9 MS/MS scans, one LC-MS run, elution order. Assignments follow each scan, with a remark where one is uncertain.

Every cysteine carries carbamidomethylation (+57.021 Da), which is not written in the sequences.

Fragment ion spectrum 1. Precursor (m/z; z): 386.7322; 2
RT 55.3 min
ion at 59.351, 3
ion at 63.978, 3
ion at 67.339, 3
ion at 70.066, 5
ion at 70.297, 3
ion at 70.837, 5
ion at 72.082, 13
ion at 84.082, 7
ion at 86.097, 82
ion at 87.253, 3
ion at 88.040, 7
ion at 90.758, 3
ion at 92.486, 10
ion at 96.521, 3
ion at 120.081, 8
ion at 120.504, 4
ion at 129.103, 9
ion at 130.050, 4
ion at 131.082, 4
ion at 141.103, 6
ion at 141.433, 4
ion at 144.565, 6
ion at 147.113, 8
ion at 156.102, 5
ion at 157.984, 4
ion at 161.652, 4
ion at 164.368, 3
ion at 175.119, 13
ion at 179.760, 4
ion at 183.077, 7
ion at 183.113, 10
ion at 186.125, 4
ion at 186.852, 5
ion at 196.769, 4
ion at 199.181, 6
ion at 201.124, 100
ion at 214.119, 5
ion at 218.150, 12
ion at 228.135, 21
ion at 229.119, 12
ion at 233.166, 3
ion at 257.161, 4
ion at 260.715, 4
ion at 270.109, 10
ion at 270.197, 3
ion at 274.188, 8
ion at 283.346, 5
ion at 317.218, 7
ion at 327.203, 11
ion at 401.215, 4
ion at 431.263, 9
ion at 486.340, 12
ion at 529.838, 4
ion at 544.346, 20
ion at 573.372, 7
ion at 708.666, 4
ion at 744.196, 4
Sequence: DLLNVAK 0.80; alternatively none of these 0.20
Neutral mass: 771.450 Da
Assignments:
ion at 59.351, 3 = none
ion at 63.978, 3 = none
ion at 67.339, 3 = none
ion at 70.066, 5 = none
ion at 70.297, 3 = none
ion at 70.837, 5 = none
ion at 72.082, 13 = immonium V
ion at 84.082, 7 = immonium K-17
ion at 86.097, 82 = immonium L/I
ion at 87.253, 3 = none
ion at 88.040, 7 = a1
ion at 90.758, 3 = none
ion at 92.486, 10 = none
ion at 96.521, 3 = none
ion at 120.081, 8 = none
ion at 120.504, 4 = none
ion at 129.103, 9 = y1-18
ion at 130.050, 4 = none
ion at 131.082, 4 = none
ion at 141.103, 6 = none
ion at 141.433, 4 = none
ion at 144.565, 6 = none
ion at 147.113, 8 = y1
ion at 156.102, 5 = none
ion at 157.984, 4 = none
ion at 161.652, 4 = none
ion at 164.368, 3 = none
ion at 175.119, 13 = none
ion at 179.760, 4 = none
ion at 183.077, 7 = none
ion at 183.113, 10 = none
ion at 186.125, 4 = internal NV-28
ion at 186.852, 5 = none
ion at 196.769, 4 = none
ion at 199.181, 6 = none
ion at 201.124, 100 = a2
ion at 214.119, 5 = internal NV
ion at 218.150, 12 = y2
ion at 228.135, 21 = internal LN
ion at 229.119, 12 = b2
ion at 233.166, 3 = none
ion at 257.161, 4 = none
ion at 260.715, 4 = none
ion at 270.109, 10 = none
ion at 270.197, 3 = none
ion at 274.188, 8 = none
ion at 283.346, 5 = none
ion at 317.218, 7 = y3
ion at 327.203, 11 = internal LNV
ion at 401.215, 4 = none
ion at 431.263, 9 = y4
ion at 486.340, 12 = none
ion at 529.838, 4 = none
ion at 544.346, 20 = y5
ion at 573.372, 7 = none
ion at 708.666, 4 = none
ion at 744.196, 4 = none

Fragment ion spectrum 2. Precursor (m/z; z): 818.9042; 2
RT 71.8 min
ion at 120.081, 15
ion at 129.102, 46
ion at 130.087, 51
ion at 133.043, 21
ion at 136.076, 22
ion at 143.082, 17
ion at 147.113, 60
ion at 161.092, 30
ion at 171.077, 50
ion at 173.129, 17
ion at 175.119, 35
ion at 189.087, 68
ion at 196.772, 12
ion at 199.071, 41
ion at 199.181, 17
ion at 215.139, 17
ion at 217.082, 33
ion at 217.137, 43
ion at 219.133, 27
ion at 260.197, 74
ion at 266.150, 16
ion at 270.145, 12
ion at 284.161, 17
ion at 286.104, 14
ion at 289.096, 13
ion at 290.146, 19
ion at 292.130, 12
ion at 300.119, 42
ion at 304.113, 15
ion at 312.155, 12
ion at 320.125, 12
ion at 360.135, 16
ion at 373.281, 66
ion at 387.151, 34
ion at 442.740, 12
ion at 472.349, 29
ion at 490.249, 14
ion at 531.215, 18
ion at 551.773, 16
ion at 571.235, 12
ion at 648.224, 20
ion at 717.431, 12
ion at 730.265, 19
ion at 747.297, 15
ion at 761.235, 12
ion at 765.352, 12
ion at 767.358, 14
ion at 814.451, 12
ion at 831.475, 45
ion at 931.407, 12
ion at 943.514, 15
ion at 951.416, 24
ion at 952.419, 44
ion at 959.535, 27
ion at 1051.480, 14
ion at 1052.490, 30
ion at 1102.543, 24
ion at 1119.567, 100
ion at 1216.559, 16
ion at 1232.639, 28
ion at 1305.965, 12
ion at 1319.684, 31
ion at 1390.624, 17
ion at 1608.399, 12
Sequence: no confident match
Neutral mass: 1635.794 Da

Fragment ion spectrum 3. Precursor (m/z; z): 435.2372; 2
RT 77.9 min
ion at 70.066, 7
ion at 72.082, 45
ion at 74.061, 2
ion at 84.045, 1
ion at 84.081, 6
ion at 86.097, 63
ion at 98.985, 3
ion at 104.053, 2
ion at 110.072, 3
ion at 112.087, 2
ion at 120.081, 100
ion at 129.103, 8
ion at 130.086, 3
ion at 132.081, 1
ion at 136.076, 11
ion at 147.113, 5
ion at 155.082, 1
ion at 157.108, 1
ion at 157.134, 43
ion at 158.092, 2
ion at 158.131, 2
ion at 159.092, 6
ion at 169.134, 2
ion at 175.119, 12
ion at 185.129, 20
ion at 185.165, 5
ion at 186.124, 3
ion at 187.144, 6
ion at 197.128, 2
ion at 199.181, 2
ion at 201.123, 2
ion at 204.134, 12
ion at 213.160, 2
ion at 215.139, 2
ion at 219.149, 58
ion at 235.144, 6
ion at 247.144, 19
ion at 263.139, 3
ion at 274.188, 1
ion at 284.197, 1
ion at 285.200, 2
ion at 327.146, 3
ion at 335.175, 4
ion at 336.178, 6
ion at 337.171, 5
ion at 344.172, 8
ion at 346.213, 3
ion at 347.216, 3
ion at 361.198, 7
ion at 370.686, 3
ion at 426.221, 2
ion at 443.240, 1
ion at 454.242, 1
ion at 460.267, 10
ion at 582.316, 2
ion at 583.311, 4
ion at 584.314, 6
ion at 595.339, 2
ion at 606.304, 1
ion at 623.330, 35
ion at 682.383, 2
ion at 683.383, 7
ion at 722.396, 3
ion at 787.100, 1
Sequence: unassigned
Neutral mass: 868.460 Da

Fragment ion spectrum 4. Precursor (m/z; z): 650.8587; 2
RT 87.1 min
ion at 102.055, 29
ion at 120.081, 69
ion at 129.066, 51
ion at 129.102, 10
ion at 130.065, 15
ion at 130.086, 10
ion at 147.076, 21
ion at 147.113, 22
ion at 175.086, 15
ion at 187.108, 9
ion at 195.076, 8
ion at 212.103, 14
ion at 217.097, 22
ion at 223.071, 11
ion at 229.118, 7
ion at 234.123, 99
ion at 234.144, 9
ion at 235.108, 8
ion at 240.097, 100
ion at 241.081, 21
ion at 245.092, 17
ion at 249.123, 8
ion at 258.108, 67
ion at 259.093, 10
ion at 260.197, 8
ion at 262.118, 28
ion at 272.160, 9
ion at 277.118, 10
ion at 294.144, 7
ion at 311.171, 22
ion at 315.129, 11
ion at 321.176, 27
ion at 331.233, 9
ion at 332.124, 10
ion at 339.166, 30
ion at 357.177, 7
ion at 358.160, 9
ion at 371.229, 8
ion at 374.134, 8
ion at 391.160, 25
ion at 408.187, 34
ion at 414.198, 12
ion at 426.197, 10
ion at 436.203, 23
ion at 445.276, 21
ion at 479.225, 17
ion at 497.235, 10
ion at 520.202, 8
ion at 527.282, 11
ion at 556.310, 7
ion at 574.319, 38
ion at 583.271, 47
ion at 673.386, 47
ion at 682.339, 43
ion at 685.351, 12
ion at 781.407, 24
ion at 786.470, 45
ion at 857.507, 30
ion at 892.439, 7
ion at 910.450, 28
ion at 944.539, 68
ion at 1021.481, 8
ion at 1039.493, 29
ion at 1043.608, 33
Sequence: no confident match
Neutral mass: 1299.703 Da
Some peaks fit a peptide that may have been co-isolated: NFEEVVFDSSK [z=2] - y1 147.113, y2 234.144, b2 262.118, y3 321.176, b3 391.160, y4 436.203, b4 520.202, y5 583.271, y6 682.339, y7 781.407, y8 910.450, y9 1039.493

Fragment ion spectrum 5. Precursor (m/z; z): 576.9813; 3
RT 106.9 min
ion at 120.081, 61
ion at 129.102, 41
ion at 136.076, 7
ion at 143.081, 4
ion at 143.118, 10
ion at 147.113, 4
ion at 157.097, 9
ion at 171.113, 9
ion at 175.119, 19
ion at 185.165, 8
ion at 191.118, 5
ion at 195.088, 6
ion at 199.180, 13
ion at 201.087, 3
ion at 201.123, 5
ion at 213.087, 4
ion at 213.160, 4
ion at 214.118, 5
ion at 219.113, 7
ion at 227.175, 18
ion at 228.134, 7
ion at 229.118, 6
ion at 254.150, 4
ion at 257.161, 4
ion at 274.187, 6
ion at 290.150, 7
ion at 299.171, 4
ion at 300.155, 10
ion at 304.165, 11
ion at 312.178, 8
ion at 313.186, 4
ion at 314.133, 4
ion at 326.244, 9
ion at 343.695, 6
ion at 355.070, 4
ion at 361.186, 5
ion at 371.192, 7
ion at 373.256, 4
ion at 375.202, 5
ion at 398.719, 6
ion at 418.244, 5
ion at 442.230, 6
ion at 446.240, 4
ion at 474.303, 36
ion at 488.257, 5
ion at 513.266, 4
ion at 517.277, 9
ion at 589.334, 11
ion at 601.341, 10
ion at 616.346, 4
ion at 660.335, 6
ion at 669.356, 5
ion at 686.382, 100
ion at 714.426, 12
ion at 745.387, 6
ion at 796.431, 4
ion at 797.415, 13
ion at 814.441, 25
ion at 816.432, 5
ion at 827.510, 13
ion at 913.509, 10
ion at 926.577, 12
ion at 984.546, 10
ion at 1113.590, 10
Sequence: unknown
Neutral mass: 1727.922 Da
Some peaks fit a peptide that may have been co-isolated: LLVILLQANR [z=2] - y1 175.119, b2 227.175, b3 326.244, y4 488.257, y5 601.341, y6 714.426, y7 827.510, y8 926.577

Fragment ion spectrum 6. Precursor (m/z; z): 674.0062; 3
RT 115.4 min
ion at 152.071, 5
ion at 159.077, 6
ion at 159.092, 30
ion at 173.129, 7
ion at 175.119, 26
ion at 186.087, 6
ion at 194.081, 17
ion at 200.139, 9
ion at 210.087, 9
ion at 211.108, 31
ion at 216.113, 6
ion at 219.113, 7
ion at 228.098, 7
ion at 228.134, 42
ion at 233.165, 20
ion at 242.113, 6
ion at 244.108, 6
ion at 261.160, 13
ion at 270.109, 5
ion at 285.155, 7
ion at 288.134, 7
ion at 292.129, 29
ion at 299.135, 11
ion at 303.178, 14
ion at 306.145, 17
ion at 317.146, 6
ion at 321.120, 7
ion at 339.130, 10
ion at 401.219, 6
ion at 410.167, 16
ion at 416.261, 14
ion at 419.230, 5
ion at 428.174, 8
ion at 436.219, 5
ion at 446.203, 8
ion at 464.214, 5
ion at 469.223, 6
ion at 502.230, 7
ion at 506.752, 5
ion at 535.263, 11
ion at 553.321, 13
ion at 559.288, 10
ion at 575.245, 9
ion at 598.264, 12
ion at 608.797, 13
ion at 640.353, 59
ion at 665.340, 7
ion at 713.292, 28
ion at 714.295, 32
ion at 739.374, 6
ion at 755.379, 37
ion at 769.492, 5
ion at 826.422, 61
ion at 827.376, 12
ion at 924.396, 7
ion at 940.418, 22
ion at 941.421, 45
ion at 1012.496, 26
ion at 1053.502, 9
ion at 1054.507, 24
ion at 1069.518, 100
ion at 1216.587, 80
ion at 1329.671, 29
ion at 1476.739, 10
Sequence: unknown
Neutral mass: 2018.997 Da
Some peaks fit a peptide that may have been co-isolated: SGFLNIDEYMR [z=2] - y1 175.119, b3 292.129, y3 469.223, y4 598.264, y5 713.292, y7 940.418, y8 1053.502

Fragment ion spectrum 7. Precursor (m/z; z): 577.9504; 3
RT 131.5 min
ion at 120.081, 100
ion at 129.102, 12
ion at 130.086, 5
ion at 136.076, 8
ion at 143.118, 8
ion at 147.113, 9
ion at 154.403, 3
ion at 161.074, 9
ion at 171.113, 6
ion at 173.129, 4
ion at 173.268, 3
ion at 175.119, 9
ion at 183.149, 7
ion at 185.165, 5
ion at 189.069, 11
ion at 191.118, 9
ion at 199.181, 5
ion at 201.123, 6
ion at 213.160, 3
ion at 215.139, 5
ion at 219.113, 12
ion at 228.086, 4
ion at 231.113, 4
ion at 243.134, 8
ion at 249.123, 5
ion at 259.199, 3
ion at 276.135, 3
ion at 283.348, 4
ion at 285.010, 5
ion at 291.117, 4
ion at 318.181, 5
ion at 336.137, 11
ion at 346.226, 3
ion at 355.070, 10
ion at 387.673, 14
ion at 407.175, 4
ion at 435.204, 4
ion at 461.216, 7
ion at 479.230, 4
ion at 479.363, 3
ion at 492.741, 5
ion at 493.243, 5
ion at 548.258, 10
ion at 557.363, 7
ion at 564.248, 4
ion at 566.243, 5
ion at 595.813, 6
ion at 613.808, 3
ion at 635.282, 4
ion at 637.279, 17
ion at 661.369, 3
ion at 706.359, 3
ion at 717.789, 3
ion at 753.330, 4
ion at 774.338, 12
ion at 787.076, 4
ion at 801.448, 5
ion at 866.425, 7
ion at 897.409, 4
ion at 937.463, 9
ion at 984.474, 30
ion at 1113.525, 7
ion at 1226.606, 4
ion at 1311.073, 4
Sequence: unidentified
Neutral mass: 1730.829 Da

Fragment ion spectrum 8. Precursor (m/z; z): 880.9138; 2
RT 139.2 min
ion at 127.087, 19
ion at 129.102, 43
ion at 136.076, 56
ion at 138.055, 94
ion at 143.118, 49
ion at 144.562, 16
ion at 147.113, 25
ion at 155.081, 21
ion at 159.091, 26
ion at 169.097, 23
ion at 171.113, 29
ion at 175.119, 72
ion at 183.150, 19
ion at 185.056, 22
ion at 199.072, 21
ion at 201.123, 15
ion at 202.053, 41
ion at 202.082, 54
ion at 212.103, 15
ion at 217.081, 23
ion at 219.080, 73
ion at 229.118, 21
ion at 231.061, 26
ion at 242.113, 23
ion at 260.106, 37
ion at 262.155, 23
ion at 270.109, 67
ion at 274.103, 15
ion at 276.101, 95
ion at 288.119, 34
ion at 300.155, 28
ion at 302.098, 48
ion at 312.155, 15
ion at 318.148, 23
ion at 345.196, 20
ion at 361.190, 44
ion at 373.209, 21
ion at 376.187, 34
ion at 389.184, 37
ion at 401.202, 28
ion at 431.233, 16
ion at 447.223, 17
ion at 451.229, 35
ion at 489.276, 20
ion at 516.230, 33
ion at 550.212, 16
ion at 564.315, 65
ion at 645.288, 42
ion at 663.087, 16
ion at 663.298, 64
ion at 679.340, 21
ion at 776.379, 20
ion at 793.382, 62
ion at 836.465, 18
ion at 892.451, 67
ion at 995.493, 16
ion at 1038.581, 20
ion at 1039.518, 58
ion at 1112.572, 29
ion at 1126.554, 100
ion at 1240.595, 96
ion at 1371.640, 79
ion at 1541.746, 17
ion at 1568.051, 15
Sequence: none found
Neutral mass: 1759.813 Da

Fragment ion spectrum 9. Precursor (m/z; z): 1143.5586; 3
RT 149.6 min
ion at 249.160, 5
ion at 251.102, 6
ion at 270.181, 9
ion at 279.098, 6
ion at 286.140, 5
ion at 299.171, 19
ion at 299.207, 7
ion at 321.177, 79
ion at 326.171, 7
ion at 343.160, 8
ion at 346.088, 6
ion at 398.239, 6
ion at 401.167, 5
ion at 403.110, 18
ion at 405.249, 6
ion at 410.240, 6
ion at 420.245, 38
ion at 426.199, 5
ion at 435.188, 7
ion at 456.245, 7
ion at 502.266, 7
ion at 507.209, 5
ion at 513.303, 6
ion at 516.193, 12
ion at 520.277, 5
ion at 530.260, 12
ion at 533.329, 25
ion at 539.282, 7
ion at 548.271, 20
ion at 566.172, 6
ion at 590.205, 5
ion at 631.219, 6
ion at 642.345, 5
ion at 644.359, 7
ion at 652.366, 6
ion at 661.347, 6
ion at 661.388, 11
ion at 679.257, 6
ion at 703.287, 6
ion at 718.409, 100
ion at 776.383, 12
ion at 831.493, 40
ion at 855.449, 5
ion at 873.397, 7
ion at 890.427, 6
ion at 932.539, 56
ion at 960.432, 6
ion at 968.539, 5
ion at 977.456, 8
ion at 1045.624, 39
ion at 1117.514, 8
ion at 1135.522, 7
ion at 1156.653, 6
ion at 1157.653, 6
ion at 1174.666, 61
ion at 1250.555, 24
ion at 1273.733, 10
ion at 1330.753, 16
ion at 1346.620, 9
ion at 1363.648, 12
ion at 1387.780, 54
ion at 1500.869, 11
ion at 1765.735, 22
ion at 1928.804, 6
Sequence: unidentified
Neutral mass: 3427.654 Da

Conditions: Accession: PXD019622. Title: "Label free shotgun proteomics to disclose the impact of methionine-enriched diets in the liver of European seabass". Sample organism: Dicentrarchus labrax. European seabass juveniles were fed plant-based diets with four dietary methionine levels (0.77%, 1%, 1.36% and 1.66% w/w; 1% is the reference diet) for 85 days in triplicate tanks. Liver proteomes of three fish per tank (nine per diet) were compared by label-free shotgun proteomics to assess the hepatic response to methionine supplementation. The sample: material: liver; time: 85 days of feeding. Cleavage enzyme: trypsin. The instrument used was Q Exactive.